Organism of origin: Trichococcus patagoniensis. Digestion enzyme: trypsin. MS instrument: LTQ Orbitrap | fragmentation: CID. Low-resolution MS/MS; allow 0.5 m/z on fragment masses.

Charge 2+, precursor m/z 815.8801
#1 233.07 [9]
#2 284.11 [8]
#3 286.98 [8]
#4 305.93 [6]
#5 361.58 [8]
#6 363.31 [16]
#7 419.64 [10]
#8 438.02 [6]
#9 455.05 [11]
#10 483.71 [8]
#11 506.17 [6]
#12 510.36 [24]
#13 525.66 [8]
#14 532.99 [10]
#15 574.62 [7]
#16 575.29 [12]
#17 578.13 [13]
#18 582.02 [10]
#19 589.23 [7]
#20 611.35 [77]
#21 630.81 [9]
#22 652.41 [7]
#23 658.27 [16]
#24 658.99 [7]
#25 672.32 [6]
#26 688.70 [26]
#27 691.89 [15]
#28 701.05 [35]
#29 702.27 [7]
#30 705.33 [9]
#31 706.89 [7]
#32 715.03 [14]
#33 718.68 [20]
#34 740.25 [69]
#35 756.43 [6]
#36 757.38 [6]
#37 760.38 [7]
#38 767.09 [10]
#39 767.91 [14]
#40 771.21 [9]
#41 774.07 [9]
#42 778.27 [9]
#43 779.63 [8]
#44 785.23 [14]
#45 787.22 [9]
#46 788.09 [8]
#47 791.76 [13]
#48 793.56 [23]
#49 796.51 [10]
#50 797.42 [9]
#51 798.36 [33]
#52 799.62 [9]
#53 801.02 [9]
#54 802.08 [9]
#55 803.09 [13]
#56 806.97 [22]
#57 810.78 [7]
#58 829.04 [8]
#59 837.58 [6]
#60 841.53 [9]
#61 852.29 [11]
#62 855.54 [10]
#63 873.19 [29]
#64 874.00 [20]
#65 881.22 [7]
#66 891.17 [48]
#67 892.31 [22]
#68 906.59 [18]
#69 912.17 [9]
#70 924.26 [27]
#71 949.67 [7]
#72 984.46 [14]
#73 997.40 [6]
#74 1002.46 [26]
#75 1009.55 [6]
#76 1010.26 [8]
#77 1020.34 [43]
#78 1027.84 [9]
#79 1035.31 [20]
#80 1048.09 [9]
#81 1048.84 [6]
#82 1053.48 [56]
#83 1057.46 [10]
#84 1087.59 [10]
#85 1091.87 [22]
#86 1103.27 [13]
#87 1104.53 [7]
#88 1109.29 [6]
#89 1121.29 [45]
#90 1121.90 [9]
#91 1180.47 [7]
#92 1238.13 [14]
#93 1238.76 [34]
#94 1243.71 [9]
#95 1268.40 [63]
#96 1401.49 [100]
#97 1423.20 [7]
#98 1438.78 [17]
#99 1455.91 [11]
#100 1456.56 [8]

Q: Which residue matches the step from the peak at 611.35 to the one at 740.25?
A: They sit 128.90 apart, and that matches glutamate (E) (residue mass 129.04).

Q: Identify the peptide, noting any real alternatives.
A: TQYGQEIAETFGMR
Estimated probability: 99%

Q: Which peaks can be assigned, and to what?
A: 305.93 y(2), 363.31 y(3), 510.36 y(4), 578.13 b(5), 611.35 y(5), 701.05 y(12)(2+), 740.25 y(6), 756.43 y(13)-H2O(2+), 806.97 parent-H2O(2+), 873.19 b(8)-H2O, 874.00 b(8)-H2O 13C, 891.17 b(8), 892.31 b(8) 13C, 924.26 y(8), 1002.46 b(9)-H2O, 1020.34 b(9), 1053.48 y(9), 1103.27 b(10)-H2O, 1104.53 b(10)-NH3, 1121.29 b(10), 1238.76 y(11), 1268.40 b(11), 1401.49 y(12), 1456.56 b(13)

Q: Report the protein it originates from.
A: Ornithine carbamoyltransferase (C8U37_11383, A0A2T5IIQ2), residues 292 to 305.